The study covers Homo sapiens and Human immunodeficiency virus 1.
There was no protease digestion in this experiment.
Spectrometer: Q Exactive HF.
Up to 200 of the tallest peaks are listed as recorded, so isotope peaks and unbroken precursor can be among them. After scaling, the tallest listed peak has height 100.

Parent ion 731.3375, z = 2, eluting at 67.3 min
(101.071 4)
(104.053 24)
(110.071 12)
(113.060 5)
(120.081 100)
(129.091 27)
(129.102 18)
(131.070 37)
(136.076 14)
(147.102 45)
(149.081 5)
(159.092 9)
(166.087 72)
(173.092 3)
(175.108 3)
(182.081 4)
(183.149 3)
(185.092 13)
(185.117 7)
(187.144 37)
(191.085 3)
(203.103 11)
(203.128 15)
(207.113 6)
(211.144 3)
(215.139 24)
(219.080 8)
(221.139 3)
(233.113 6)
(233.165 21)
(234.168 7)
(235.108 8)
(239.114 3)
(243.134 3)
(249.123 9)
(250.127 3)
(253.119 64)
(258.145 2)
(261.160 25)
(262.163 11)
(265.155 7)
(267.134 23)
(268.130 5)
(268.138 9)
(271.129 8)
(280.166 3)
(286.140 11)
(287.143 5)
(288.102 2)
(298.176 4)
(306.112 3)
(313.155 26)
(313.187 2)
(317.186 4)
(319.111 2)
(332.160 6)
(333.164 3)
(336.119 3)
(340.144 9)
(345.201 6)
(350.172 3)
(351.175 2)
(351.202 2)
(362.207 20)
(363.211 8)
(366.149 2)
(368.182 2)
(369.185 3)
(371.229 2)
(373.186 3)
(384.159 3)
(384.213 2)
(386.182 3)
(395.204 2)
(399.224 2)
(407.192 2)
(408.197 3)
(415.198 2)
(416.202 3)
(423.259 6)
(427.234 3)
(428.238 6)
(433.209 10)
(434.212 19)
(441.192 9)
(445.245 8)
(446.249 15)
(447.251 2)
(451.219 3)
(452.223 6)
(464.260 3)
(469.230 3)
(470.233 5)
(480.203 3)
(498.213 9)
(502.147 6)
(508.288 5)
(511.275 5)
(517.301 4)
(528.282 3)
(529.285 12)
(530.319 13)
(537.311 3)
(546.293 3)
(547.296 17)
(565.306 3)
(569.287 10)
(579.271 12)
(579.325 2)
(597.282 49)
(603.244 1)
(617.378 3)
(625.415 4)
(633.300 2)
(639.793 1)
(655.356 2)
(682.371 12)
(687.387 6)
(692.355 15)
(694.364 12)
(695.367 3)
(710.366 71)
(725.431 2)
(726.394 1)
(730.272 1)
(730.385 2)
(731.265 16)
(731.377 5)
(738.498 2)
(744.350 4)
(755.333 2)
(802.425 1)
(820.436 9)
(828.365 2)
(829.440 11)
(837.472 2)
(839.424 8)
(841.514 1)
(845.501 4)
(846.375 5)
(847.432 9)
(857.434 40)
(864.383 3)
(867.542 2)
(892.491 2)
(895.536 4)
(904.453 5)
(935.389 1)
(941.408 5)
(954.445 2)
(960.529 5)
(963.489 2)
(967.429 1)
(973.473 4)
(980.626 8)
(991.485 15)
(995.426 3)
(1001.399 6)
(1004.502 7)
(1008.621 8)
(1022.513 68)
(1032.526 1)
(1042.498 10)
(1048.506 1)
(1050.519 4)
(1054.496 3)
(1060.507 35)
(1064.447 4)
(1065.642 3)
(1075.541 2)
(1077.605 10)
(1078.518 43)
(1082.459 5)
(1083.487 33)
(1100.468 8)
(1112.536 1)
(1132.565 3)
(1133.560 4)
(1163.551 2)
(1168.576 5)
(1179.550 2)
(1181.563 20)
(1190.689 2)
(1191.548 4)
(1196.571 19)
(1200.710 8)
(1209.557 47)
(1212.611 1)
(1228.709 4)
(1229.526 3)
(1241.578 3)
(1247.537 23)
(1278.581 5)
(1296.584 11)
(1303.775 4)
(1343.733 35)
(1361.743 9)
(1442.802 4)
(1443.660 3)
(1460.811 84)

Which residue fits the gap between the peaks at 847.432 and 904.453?
The residue mass of glycine (G) is 57.021, which matches the gap of 57.021.

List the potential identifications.
TLFVRDDGSSMSF
Confidence in the match: very strong, 99%

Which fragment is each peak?
immonium F (120.081); y1 (166.087); y2 (253.119); b11 (1209.557); b10 (1078.518); a2 (187.144); b10-H2O (1060.507); immonium M (104.053); b2 (215.139); y11 (1247.537); b3 (362.207); a11 (1181.563); b9 (991.485); b12 (1296.584); b7 (847.432); y10 (1100.468); y2-H2O (235.108); b3 iso1 (363.211); y9 (1001.399); b8 (904.453); y10-H2O (1082.459); b12-H2O (1278.581); b9-H2O (973.473); a10 (1050.519); b11-H2O (1191.548); y3 (384.159); y11-H2O (1229.526); b5 (617.378); internal SSM (306.112); internal SSM-H2O (288.102); y3-H2O (366.149); a9 (963.489); b12-H2O 2+ (639.793)